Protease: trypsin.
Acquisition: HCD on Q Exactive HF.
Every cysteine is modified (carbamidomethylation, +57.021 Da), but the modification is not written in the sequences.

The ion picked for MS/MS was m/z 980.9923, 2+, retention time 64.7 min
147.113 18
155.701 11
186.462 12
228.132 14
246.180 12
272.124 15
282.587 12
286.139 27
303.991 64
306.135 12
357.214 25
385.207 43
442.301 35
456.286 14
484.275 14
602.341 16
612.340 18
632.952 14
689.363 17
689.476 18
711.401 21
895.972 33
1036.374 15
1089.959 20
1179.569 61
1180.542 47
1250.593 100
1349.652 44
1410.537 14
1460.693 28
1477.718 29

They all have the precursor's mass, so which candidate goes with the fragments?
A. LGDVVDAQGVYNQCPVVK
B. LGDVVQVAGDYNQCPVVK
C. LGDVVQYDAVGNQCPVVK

Which one? B, LGDVVQVAGDYNQCPVVK. Number of matched b and y ions: 8 for A, 13 for B and 10 for C.

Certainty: 99%
Matched peaks:
147.11 y1
228.13 internal-VQ
246.18 y2
272.12 internal-GDV
286.14 b3
357.21 a4
385.21 b4
442.30 y4
484.28 b5
602.34 y5
612.34 b6
711.40 b7
1179.57 y10
1250.59 y11
1349.65 y12
1460.69 y13-NH3
1477.72 y13